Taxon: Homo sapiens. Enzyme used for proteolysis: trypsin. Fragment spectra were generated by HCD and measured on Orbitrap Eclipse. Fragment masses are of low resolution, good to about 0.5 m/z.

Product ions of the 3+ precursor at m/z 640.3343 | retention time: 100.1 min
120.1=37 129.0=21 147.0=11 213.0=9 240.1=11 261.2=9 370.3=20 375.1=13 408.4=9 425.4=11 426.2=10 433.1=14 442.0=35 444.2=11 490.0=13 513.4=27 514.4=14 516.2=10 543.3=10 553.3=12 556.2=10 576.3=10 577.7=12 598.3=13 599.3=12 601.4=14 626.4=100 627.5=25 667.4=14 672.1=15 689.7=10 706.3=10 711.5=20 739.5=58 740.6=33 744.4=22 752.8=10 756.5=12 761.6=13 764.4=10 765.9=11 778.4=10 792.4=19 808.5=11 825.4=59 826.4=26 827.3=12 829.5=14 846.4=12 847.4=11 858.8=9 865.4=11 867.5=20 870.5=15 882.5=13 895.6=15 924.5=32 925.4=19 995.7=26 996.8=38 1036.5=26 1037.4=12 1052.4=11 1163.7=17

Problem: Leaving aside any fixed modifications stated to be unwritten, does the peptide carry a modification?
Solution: No, there is none to report.

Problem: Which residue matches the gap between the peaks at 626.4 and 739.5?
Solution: Gap: 113.1 | Match: leucine or isoleucine (L/I) | Residue mass: 113.1

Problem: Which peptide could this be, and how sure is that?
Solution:
1. RLENLLQQVSAEDFEK (0.99)

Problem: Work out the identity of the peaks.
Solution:
120.1  F immonium
147.0  y1
370.3  b6^2+
513.4  b4
626.4  b5
627.5  b5 isotope
667.4  y5
711.5  a6
739.5  b6
740.6  b6 isotope
825.4  y7
826.4  y7 isotope
867.5  b7
924.5  y8
925.4  y8 isotope
995.7  b8
1052.4  y9
1163.7  b10-H2O

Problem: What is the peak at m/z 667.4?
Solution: That's y5 at m/z 667.4, in other words the last 5 residues (EDFEK), charge 1+.